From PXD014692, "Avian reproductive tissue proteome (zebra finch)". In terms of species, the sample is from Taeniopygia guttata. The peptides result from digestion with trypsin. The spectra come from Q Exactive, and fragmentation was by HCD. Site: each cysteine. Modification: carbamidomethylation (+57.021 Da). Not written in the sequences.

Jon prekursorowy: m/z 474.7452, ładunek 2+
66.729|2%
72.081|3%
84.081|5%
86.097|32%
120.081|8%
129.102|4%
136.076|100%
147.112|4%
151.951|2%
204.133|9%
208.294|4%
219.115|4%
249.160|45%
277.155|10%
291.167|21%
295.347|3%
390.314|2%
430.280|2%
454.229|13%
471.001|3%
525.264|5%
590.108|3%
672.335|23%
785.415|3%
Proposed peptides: {"YLFAYSGK": 0.99}
Formula: C47H65N9O12
Monoisotopic mass: 947.4753 Da
Matched intensity: 91%
Source protein: Hematopoietic prostaglandin D synthase (HPGDS, H0YY59)
Location: 65-72
Order not fixed by the main ion series: none
Peak annotations: 147.112 -> y1, 204.133 -> y2, 291.167 -> y3, 454.229 -> y4, 525.264 -> y5, 672.335 -> y6, 785.415 -> y7, 277.155 -> b2, 129.102 -> y1-H2O, 249.160 -> a2, 84.081 -> imm(K-NH3), 86.097 -> imm(L/I), 120.081 -> imm(F), 136.076 -> imm(Y)